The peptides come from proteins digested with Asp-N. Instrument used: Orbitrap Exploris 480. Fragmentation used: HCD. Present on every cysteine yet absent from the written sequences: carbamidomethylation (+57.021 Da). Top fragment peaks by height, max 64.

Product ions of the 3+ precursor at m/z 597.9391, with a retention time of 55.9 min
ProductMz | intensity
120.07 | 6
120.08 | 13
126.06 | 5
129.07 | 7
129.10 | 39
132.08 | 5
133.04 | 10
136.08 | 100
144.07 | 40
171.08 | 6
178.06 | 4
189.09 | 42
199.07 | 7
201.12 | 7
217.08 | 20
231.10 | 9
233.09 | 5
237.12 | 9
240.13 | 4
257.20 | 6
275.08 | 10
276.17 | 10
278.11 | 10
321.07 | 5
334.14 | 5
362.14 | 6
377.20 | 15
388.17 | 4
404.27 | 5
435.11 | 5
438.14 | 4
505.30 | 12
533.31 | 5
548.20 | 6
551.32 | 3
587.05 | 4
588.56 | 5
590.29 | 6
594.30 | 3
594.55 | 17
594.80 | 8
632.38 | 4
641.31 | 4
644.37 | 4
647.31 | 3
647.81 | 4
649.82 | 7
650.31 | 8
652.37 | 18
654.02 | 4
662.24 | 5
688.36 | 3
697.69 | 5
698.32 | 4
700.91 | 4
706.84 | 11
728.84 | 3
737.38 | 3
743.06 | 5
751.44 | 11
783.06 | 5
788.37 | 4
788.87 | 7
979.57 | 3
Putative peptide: DTYNCCNLVFKKET
Probability: 99%
Also possible: -
Elemental formula: C76H118N20O26S2; Calculated mass: 1790.7968 Da; Precursor mass error: -0.7 ppm; Intensity explained: 61%; Cleavages seen: 8 of 13; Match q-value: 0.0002; Observed mass: 1790.795 Da
Assigned peaks:
| m/z | ion |
|---|---|
| 120.07 | y1 |
| 120.08 | immonium F |
| 133.04 | immonium C(cam) |
| 136.08 | immonium Y |
| 189.09 | a2 |
| 199.07 | b2-18 |
| 217.08 | b2 |
| 231.10 | y2-18 |
| 257.20 | KK internal |
| 275.08 | NC internal |
| 276.17 | FK internal |
| 278.11 | YN internal |
| 321.07 | CC internal |
| 362.14 | b3-18 |
| 377.20 | y3 |
| 388.17 | CNL internal |
| 404.27 | FKK internal |
| 435.11 | NCC internal |
| 438.14 | YNC internal |
| 505.30 | y4 |
| 533.31 | FKKE internal |
| 548.20 | CCNL internal |
| 641.31 | y10-17^2 |
| 649.82 | y10^2 |
| 652.37 | y5 |
| 698.32 | y11-17^2 |
| 706.84 | y11^2 |
| 751.44 | y6 |
| 788.37 | y12^2 |
| 788.87 | y12^2 M+1 |